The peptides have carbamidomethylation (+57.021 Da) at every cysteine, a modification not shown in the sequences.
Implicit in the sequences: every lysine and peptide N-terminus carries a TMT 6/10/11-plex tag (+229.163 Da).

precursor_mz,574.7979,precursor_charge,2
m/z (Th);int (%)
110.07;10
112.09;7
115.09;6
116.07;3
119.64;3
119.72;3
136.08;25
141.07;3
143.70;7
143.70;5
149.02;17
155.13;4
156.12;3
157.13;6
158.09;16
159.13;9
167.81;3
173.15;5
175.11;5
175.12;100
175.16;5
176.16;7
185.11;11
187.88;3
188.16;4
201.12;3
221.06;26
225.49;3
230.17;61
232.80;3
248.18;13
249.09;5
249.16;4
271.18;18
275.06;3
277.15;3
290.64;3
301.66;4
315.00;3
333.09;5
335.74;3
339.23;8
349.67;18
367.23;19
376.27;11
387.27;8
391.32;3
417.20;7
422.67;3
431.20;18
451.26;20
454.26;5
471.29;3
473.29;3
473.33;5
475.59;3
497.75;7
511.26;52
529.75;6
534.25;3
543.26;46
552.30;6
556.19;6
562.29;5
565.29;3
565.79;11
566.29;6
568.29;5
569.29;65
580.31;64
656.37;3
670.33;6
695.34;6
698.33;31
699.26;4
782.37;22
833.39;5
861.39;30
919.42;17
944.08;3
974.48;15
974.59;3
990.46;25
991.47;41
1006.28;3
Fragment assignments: 175.12 [y1], 451.26 [y3], 580.31 [y4], 695.34 [y5], 782.37 [y6], 367.23 [b1], 454.26 [b2], 569.29 [b3], 698.33 [b4], 349.67 [b4(2+)], 861.39 [b5], 431.20 [b5(2+)], 974.48 [b6], 158.09 [y1-NH3], 271.18 [y2-NH3], 562.29 [y4-H2O], 339.23 [a1], 670.33 [a4], 833.39 [a5], 565.79 [precursor-H2O(2+)], 566.29 [precursor-NH3(2+)], 249.16 [internal YL-CO], 277.15 [internal YL], 110.07 [immonium H], 112.09 [immonium R-NH3], 136.08 [immonium Y], 230.17 [tag ion]
First choice: HSDEYLR
Assignment confidence: 0.99
Other candidates: none close
PTMs: only the fixed ones
Calculated mass: 1147.5825 Da
Mass error: -1.1 ppm
Backbone bonds with an ion: 6 of 6
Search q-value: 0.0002
Protein: Asparagine--tRNA ligase (asnS, A0A6P1ZBL7)
Protein's organism: Oceanidesulfovibrio marinus
Order not fixed by the main ion series: none

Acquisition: organism=Oceanidesulfovibrio marinus. Sample details: run type: fraction series; strain: CS1; material: cells. The digesting enzyme was trypsin. MS2 spectra: HCD, acquired on Q Exactive Plus.